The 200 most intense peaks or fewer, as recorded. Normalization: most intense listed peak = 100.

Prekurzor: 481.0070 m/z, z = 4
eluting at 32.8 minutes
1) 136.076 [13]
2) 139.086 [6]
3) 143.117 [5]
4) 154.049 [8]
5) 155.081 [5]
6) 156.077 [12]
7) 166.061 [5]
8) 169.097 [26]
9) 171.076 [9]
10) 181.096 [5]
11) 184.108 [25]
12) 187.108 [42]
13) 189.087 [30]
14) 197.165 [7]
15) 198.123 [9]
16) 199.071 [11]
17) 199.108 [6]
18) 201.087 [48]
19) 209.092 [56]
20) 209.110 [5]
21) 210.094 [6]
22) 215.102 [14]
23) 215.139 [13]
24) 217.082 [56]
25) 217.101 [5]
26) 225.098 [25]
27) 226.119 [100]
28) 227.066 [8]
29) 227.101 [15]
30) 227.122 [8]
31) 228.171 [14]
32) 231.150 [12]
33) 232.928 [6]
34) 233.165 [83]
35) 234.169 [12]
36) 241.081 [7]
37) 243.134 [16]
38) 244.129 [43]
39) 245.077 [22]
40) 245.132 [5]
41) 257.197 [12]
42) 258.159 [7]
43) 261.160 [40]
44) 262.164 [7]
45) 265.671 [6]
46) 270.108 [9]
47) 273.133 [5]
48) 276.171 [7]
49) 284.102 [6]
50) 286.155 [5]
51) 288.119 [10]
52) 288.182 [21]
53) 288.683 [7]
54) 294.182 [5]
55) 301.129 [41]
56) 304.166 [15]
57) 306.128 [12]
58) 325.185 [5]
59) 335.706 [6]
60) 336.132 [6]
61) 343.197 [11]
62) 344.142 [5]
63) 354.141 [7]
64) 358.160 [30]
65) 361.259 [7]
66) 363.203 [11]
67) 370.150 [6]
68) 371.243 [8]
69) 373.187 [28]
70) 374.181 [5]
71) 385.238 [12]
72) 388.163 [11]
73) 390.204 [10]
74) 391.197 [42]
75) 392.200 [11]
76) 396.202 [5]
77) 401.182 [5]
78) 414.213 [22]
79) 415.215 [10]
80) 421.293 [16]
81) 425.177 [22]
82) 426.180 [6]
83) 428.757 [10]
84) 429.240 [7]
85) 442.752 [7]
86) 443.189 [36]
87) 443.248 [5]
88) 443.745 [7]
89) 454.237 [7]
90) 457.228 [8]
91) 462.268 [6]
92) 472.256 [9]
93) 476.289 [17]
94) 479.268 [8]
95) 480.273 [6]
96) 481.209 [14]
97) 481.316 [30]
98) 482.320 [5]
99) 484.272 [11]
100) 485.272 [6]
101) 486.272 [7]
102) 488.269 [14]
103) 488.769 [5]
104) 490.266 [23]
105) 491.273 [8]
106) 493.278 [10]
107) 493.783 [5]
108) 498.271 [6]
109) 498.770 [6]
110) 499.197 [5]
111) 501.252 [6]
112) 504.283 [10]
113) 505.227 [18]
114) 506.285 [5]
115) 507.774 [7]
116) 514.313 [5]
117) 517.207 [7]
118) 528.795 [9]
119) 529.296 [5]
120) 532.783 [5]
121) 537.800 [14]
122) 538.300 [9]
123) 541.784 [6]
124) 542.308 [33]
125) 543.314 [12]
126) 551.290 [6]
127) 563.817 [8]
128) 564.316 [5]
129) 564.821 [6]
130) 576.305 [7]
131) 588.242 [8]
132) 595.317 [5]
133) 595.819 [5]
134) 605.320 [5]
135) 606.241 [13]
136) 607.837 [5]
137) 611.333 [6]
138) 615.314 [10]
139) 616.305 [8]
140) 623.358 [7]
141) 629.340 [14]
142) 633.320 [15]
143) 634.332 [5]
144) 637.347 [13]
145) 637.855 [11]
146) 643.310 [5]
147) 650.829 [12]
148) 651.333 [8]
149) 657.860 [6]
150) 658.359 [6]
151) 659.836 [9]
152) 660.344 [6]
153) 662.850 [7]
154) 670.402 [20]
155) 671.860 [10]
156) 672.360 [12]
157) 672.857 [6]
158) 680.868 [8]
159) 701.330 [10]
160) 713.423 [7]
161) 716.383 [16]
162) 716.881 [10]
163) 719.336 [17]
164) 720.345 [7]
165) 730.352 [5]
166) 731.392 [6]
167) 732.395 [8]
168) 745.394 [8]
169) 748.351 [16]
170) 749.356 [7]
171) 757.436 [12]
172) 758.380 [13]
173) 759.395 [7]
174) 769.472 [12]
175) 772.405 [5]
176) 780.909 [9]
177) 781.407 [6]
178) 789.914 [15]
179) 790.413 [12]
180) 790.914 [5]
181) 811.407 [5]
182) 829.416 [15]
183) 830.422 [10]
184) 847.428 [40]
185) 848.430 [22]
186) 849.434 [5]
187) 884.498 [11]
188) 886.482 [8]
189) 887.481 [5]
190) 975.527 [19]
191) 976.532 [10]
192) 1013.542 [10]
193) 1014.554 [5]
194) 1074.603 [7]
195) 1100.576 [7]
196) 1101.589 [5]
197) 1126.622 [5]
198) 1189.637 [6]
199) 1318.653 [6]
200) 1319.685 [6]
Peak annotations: 306.13 y(3), 443.19 y(4), 719.34 y(6), 975.53 y(8), 488.27 y(8)++, 1189.64 y(10), 595.32 y(10)++, 1318.65 y(11), 659.84 y(11)++, 716.38 y(12)++, 789.91 y(13)++, 215.10 b(2), 343.20 b(3), 490.27 b(4), 732.40 b(6), 847.43 b(7), 537.80 b(9)++, 611.33 b(15)+++, 201.09 y(2)-H2O, 288.12 y(3)-H2O, 425.18 y(4)-H2O, 588.24 y(5)-H2O, 701.33 y(6)-H2O, 479.27 y(8)-H2O++, 650.83 y(11)-H2O++, 780.91 y(13)-H2O++, 325.19 b(3)-H2O, 472.26 b(4)-H2O, 829.42 b(7)-H2O, 528.80 b(9)-H2O++, 731.39 b(12)-NH3++, 187.11 a(2), 462.27 a(4), 336.13 int(HSE-H2O), 354.14 int(HSE), 358.16 int(LED), 370.15 int(YHS-H2O), 388.16 int(YHS), 390.20 int(FLE), 391.20 int(DKF), 414.21 int(LYH), 457.23 int(LEDV), 504.28 int(DKFL), 505.23 int(FLED), 517.21 int(YHSE), 542.31 int(KLYH), 136.08 imm. Y, 392.20 int(DKF) M+1, 415.22 int(LYH) M+1, 426.18 y(4)-H2O M+1, 488.77 y(8)++ M+1, 491.27 b(4) M+1, 529.30 b(9)-H2O++ M+1, 538.30 b(9)++ M+1, 543.31 int(KLYH) M+1, 595.82 y(10)++ M+1, 651.33 y(11)-H2O++ M+1, 660.34 y(11)++ M+1, 716.88 y(12)++ M+1, 720.35 y(6) M+1, 781.41 y(13)-H2O++ M+1, 790.41 y(13)++ M+1, 790.91 y(13)++ M+2, 830.42 b(7)-H2O M+1, 848.43 b(7) M+1, 849.43 b(7) M+2, 976.53 y(8) M+1
Best match: VDKFLEDVKKLYHSEA (confidence 99%)
PTMs: none; Molecular formula: C88H137N21O27; Mass error: -0.2 ppm; Bond coverage: 12 of 15; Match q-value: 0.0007; From protein: Alpha-1-antitrypsin (SERPINA1, P01009); Residues: 151-166

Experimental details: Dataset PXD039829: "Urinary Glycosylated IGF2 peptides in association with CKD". The material is from Homo sapiens. Sample details: material: urine; method: CE-MS/MS, Orbitrap Velos, positive mode, HCD. A protease was not used on the sample before the peptides were measured.